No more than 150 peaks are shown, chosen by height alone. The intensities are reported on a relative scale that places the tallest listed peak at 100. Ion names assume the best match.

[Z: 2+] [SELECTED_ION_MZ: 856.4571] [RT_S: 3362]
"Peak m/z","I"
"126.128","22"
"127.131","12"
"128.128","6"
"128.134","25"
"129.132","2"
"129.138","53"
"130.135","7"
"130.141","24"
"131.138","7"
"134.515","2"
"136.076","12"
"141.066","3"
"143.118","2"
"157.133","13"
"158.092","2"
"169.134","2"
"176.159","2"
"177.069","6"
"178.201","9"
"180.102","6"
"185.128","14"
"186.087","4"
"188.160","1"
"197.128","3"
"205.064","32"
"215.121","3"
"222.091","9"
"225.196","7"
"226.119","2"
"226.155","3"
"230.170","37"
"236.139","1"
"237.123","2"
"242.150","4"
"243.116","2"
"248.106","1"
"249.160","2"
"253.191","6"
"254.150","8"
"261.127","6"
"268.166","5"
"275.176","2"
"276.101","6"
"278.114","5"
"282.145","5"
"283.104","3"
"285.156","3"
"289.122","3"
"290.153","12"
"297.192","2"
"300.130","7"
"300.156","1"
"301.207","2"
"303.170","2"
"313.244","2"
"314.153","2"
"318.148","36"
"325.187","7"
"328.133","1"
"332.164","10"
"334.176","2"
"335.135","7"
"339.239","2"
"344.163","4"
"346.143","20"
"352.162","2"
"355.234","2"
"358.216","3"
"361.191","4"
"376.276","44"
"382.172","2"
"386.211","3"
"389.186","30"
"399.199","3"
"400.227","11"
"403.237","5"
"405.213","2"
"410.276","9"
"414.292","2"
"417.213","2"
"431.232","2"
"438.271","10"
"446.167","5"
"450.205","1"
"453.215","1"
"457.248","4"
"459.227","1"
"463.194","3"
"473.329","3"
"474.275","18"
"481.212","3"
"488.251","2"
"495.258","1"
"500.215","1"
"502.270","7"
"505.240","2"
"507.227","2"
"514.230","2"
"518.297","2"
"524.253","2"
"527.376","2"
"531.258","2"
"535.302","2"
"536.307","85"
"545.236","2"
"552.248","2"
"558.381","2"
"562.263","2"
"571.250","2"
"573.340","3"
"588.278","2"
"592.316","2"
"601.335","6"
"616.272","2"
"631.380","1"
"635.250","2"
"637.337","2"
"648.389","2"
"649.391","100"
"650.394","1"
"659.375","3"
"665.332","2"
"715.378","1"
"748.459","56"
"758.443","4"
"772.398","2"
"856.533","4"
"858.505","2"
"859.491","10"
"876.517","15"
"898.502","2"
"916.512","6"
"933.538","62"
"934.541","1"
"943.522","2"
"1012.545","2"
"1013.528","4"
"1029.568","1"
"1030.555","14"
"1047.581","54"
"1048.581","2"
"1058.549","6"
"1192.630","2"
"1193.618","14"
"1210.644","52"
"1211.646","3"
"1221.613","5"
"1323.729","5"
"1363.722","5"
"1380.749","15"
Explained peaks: y1 +K(tmt) at 376.276, y2 +C(cam) at 536.307, y3 +L at 649.391, y4 +V at 748.459, y5 +Q at 876.517, y6 +G at 933.538, y7 +N at 1047.581, y8 +Y at 1210.644, y9 +L at 1323.729, y10 +G at 1380.749, b2 +AL at 185.128, b3 +M(ox) at 332.164, b4 +G at 389.186, b5 +L at 502.270, b6 +Y at 665.332, y2-18 at 518.297, y3-18 at 631.380, y5-17 at 859.491, y6-17 at 916.512, y7-17 at 1030.555, y8-17 at 1193.618, y10-17 at 1363.722, b3-64 at 268.166, b3-18 at 314.153, b4-64 at 325.187, b5-64 at 438.271, b6-64 at 601.335, b7-64 at 715.378, b8-64 at 772.398, a2 at 157.133, a4 at 361.191, a5 at 474.275, a6 at 637.337, int GQ-28 at 158.092, int M(ox)G-28 at 177.069, int GQ at 186.087, int M(ox)G at 205.064, int LM(ox) at 261.127, int YN at 278.114, int GQV at 285.156, int NGQ at 300.130, int LM(ox)G at 318.148, int GLY at 334.176, int YNG at 335.135, int NGQV at 399.199, int LM(ox)GL at 431.232, int YNGQ at 463.194, int M(ox)GLY at 481.212, Imm-Y at 136.076, tag ion at 230.170, reporter ion at 126.128, reporter ion at 127.131, reporter ion at 128.128, reporter ion at 128.134, reporter ion at 129.132, reporter ion at 129.138, reporter ion at 130.135, reporter ion at 130.141, reporter ion at 131.138, y3 M+1 at 650.394, y6 M+1 at 934.541, y7 M+1 at 1048.581, y8 M+1 at 1211.646
First choice: ALM(ox)GLYNGQVLC(cam)K(tmt) (99%)
Mods: oxidation on M3, carbamidomethylation on C12 and a TMT 6/10/11-plex tag on K13
Monoisotopic mass: 1710.9000 Da
Precursor error: -0.2 ppm
Backbone bonds with an ion: 11 of 12
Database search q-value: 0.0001
Protein match: Trifunctional enzyme subunit alpha, mitochondrial (Hadha, Q8BMS1)
Position in protein: 338-350
Protein's organism: Mus musculus
Precursor neutral mass: 1710.900 Da
Order taken from the database: A1-L2

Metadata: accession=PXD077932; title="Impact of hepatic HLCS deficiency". The biological material was derived from Mus musculus. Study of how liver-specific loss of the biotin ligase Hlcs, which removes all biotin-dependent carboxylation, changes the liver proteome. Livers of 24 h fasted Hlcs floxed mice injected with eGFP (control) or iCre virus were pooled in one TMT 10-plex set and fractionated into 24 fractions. Experimental condition: run type: fraction series; material: liver; genotype: Hlcs floxed; time: 24 h fasted; tmt mix: eGFP-injected control and iCre-injected Hlcs liver knockout; fraction: 4. The protein sample was treated with trypsin for digestion. The peptide ions were fragmented by HCD; the mass spectrometer was Orbitrap Fusion Lumos.